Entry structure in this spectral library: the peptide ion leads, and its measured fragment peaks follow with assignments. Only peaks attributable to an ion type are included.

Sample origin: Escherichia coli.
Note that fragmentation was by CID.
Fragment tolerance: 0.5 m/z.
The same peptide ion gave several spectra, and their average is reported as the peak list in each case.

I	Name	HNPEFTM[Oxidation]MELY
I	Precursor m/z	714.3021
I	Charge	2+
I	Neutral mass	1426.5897
m/z  Relative intensity  ion
295.0  4.2  y2+
478.1  3.5  b4+
555.2  2.9  y4+
558.3  12.9  b9-H2O++
567.2  37.3  b9++
623.8  100.0  b10++
726.4  4.5  b6+
803.3  6.0  y6+
873.3  10.2  b7+
874.4  3.7  b7+ isotope
950.4  3.7  y7+
1004.3  6.6  b8+
1005.4  2.8  b8+ isotope
1133.3  34.9  b9+
1134.3  11.2  b9+ isotope
1246.4  5.7  b10+
//
Match confidence: 98%

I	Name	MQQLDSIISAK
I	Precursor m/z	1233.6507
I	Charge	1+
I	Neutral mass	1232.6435
m/z  Relative intensity  ion
616.3  25.9  b5+
618.5  88.3  y6+
685.3  14.4  b6-H2O+
733.3  26.8  y7+
798.4  35.0  b7-H2O+
799.3  17.7  b7-H2O+ isotope
816.3  45.8  b7+
846.5  18.8  y8+
911.3  27.3  b8-H2O+
929.4  48.5  b8+
956.5  20.5  y9-H2O+
1016.5  15.5  b9+
1069.4  27.9  b10-H2O+
1087.5  23.6  b10+
1215.6  100.0  precursor-H2O+
//
Match confidence: 99%

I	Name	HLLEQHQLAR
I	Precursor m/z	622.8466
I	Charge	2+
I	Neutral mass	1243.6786
m/z  Relative intensity  ion
251.1  23.7  b2+
346.2  18.4  b3-H2O+
359.3  5.2  y3+
487.3  12.9  y4+
493.3  10.2  b4+
545.4  6.6  y9-H2O++
554.4  35.6  y9++
752.5  24.4  y6+
753.5  11.3  y6+ isotope
758.5  8.4  b6+
881.6  42.4  y7+
882.5  12.6  y7+ isotope
994.6  100.0  y8+
995.6  38.6  y8+ isotope
1070.6  4.9  b9+
1107.7  6.7  y9+
//
Match confidence: 99%

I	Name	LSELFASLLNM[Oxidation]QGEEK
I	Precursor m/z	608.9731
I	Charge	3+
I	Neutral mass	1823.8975
m/z  Relative intensity  ion
369.2  16.1  y6++
426.2  41.5  y7++
462.2  22.9  y4+
482.9  41.4  y8++
487.8  25.5  b9++
539.2  30.4  y9++
582.8  100.0  y10++
590.1  62.5  y5+ or b5+
661.3  41.6  b6+
691.9  32.5  y12++
737.3  21.1  y6+
738.3  12.5  y6+ isotope
748.2  18.7  b7+ or y13++
813.1  23.9  y14++
851.2  85.5  y7+
861.2  45.1  b8+
862.3  14.9  b8+ isotope
964.4  15.1  y8+
//
Match confidence: 99%

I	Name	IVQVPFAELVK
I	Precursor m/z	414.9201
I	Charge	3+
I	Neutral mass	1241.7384
m/z  Relative intensity  ion
120.1  4.2  imm. F
147.1  3.8  y1+
185.1  4.3  a2+
213.2  3.9  b2+
280.4  7.1  y5++
341.3  24.7  b3+
359.3  9.2  y3+
440.3  39.8  b4+
441.2  5.7  b4+ isotope
488.3  22.7  y4+
489.4  7.4  y4+ isotope
507.0  23.7  y9-H2O++
515.9  15.9  y9++
537.3  49.3  b5+
538.3  5.5  b5+ isotope
549.1  8.5  b10++
559.3  100.0  y5+
560.3  25.8  y5+ isotope
565.5  9.4  y10++
684.5  16.7  b6+
706.4  26.0  y6+
707.5  10.5  y6+ isotope
803.4  17.1  y7+
804.5  6.6  y7+ isotope
//
Match confidence: 99%

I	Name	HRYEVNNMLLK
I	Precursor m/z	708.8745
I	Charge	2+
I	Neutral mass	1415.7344
m/z  Relative intensity  ion
260.2  6.4  y2+
294.1  5.9  b2+
457.4  40.6  b7++
522.9  86.0  b8++
579.4  100.0  b9++
636.0  68.1  b10++
685.3  8.1  b5+
700.2  35.9  precursor-H2O++
799.4  6.0  b6+
831.3  8.8  y7+
1044.3  16.5  b8+
1045.5  7.2  b8+ isotope
1123.4  11.6  y9+
1124.4  6.6  y9+ isotope
1157.4  35.4  b9+
1158.4  22.1  b9+ isotope
1270.4  21.7  b10+
1271.4  17.3  b10+ isotope
//
Match confidence: 99%